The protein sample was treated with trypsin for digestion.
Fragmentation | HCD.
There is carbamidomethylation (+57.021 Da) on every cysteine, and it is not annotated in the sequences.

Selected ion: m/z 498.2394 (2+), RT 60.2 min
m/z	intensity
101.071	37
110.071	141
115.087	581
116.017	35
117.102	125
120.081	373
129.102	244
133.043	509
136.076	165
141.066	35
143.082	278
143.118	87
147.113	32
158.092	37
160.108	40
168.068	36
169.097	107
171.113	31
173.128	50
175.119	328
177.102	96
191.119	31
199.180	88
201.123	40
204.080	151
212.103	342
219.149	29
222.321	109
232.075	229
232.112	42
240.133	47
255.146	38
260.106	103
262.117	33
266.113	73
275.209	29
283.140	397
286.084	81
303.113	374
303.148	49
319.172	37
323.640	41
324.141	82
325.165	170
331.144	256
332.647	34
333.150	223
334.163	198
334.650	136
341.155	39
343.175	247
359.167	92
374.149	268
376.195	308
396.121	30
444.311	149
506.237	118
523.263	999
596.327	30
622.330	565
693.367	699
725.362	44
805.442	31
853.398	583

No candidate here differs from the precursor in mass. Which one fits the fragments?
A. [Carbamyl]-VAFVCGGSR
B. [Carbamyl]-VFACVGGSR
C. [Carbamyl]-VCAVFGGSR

It is C, [Carbamyl]-VCAVFGGSR.

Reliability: 99%
Fragment ions:
115.087  a1
120.081  imm. F
133.043  imm. C(cam)
143.082  b1
143.118  int. AV-CO
158.092  y1-NH3
171.113  int. AV
175.119  y1
204.080  int. CA-CO
232.075  int. CA
262.117  int. FGG
303.113  b2
319.172  y3
331.144  int. CAV
359.167  y4-NH3
374.149  b3
376.195  y4
506.237  y5-NH3
523.263  y5
622.330  y6
693.367  y7
853.398  y8